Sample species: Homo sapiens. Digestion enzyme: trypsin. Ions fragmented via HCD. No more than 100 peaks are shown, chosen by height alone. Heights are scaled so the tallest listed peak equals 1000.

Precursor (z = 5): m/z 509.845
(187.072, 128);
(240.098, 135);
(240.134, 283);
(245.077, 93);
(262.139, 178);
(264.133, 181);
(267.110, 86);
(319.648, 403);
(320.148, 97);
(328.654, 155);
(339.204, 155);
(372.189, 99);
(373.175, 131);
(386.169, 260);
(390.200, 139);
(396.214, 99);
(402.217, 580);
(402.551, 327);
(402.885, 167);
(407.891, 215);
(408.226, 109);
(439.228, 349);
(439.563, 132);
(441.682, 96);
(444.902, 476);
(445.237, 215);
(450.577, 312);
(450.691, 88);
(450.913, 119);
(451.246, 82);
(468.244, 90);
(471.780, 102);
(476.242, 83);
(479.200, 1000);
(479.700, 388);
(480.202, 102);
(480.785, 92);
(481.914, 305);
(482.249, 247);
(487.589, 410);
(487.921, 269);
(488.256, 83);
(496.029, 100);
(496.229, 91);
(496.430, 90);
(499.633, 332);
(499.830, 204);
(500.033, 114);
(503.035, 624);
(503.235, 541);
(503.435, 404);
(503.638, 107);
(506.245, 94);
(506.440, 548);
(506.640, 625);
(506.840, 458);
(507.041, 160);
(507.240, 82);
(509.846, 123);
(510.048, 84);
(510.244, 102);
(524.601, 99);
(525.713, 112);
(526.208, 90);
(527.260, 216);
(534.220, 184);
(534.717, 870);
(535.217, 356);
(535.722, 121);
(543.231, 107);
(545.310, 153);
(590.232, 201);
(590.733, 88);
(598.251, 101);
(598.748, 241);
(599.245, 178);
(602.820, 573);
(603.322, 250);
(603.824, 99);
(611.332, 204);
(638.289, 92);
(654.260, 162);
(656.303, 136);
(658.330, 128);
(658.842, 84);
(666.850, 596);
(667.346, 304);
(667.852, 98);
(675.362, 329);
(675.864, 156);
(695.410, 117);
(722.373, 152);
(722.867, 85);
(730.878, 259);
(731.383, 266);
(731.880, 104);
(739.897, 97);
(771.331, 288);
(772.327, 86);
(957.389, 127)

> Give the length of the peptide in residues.
Residues: 21.

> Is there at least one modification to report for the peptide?
Yes, it is modified: cyclisation to pyroglutamate on the N-terminus.

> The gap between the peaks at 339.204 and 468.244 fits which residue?
The spacing comes out at 129.040. That corresponds to glutamate (E), residue mass 129.043.

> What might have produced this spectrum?
[Gln->pyro-Glu]-QKVEKVKHEDQQQGEDEHQDK
Posterior probability: 99%

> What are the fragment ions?
187.072 (internal GE), 240.134 (b(2)), 245.077 (internal ED), 262.139 (y(2)), 264.133 (y(4)++), 267.110 (internal HE), 319.648 (y(5)-H2O++), 320.148 (y(5)-H2O++ isotope), 328.654 (y(5)++), 339.204 (b(3)), 372.189 (y(3)-H2O), 373.175 (y(3)-NH3), 386.169 (y(6)++), 390.200 (y(3)), 402.217 (b(10)+++), 402.551 (b(10)+++ isotope), 402.885 (b(10)+++ 2nd isotope), 441.682 (y(7)-H2O++), 444.902 (b(11)+++), 445.237 (b(11)+++ isotope), 450.691 (y(7)++), 468.244 (b(4)), 471.780 (b(8)-H2O++), 479.200 (y(8)++), 479.700 (y(8)++ isotope), 480.202 (y(8)++ 2nd isotope), 480.785 (b(8)++), 487.589 (b(12)+++), 487.921 (b(12)+++ isotope), 488.256 (b(12)+++ 2nd isotope), 506.245 (parent-H2O^5), 506.440 (parent-NH3^5), 506.640 (parent-NH3^5 isotope), 506.840 (parent-NH3^5 2nd isotope), 507.041 (parent-NH3^5 3rd isotope), 509.846 (parent^5), 510.048 (parent^5 isotope), 510.244 (parent^5 2nd isotope), 527.260 (y(4)), 534.220 (y(9)-H2O++), 534.717 (y(9)-NH3++), 535.217 (y(9)-NH3++ isotope), 535.722 (y(9)-NH3++ 2nd isotope), 543.231 (y(9)++), 545.310 (b(9)++), 598.251 (y(10)-H2O++), 598.748 (y(10)-NH3++), 599.245 (y(10)-NH3++ isotope), 602.820 (b(10)++), 603.322 (b(10)++ isotope), 603.824 (b(10)++ 2nd isotope), 638.289 (y(5)-H2O), 656.303 (y(5)), 658.330 (b(11)-NH3++), 666.850 (b(11)++), 695.410 (b(6)), 722.373 (b(12)-NH3++), 730.878 (b(12)++), 731.383 (b(12)++ isotope), 731.880 (b(12)++ 2nd isotope), 771.331 (y(6)), 957.389 (y(8))

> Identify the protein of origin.
Beta-casein (CSN2, P05814), residues 34 to 54.

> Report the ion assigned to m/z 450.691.
The ion at m/z 450.691 is y(7)++, corresponding to the last 7 residues (EDEHQDK), charge 2+.

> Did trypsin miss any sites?
Count: 3. Location: after K2, K5 and K7.

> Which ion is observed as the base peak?
The ion y(8)++ accounts for m/z 479.200: the last 8 residues (GEDEHQDK), charge 2+.